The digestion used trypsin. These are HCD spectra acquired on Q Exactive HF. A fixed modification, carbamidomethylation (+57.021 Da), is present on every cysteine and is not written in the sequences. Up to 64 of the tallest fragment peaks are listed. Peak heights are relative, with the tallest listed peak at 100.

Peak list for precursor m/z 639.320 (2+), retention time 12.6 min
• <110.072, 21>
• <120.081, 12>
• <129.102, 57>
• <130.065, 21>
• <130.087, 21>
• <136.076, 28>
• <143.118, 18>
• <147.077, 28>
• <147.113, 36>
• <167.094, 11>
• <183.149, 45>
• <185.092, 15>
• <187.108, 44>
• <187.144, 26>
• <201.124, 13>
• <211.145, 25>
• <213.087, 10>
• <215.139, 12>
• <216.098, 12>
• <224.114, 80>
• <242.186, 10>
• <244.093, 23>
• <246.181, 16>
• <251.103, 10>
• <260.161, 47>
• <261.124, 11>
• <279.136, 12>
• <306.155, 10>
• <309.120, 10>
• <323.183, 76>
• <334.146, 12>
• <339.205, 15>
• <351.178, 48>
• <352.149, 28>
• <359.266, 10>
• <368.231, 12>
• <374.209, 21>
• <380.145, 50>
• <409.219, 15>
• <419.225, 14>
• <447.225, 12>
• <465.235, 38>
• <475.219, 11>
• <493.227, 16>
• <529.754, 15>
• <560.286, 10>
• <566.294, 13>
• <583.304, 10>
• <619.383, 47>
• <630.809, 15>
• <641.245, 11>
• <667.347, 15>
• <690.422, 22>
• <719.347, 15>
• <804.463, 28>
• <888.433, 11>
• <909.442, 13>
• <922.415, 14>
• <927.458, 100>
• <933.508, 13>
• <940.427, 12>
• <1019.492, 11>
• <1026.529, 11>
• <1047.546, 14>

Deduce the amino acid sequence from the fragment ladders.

The uncharged mass of the precursor at m/z 639.320 (2+) is 1276.625 Da.

Start at 19.018 (water plus a proton) and follow the y series from the C-terminus:
y1 147.113: +128.095 = K
y2 246.181: +99.068 = V
y3 359.266: +113.085 = L/I
y5 619.383: +260.117 = maybe L/I + M(+15.99), or P + Y; order not shown
y6 690.422: +71.039 = A
y7 804.463: +114.041 = N
y8 933.508: +129.045 = E
y9 1047.546: +114.038 = N
Between the last y ion and the whole peptide (MH+): 230.09 = maybe E + T; order not shown

Together the steps give <gap 230.09>NENA<gap 260.117>LVK, with each open stretch written as its mass. Any L could be I.

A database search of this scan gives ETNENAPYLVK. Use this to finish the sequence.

230.09 Da is ET, whose residues add up to 230.090.
260.117 Da is PY, whose residues add up to 260.116.
Whole peptide: calculated 1276.630 Da, measured 1276.625.

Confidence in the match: 0.99
Peak assignments:
147.113 y1
246.181 y2
359.266 y3
619.383 y5
690.422 y6
804.463 y7
933.508 y8
1047.546 y9
129.102 y1-H2O
130.087 y1-NH3
566.294 y10-NH3(2+)
213.087 b2-H2O
630.809 precursor-NH3(2+)
136.076 imm. Y